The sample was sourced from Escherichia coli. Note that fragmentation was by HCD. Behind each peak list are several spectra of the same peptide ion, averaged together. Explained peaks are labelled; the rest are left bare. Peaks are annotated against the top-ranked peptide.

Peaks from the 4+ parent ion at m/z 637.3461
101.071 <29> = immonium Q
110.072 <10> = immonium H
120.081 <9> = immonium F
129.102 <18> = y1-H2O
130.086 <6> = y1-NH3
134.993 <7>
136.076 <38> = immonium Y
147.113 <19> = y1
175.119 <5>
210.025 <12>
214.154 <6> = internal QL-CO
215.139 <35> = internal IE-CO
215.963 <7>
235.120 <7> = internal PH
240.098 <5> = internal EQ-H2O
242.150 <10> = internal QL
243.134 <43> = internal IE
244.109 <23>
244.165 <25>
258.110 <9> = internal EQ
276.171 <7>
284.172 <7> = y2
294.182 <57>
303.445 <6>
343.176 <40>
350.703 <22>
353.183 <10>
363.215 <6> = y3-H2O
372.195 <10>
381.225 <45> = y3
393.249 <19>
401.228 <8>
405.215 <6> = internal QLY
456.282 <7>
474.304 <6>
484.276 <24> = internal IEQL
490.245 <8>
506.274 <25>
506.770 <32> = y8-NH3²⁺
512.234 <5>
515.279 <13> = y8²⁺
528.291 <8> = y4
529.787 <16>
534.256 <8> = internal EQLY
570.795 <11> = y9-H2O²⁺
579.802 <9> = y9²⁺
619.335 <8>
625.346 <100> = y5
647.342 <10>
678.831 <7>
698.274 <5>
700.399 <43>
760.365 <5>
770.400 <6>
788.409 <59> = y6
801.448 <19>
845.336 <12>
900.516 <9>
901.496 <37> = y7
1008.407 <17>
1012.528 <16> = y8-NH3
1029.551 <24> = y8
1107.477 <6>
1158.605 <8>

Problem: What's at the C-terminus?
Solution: It is lysine (K).

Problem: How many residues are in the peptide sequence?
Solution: Number of residues: 21.

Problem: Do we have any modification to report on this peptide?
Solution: No modifications to list.

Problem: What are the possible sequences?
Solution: KNNQHDVAIVRIEQLYPFPHK - very high

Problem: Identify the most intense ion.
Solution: m/z: 625.346 | Ion: y5 | Description: the last 5 residues (PFPHK), charge 1+

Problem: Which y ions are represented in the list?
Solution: y1, y2, y3, y4, y5, y6, y7, y8 and y9.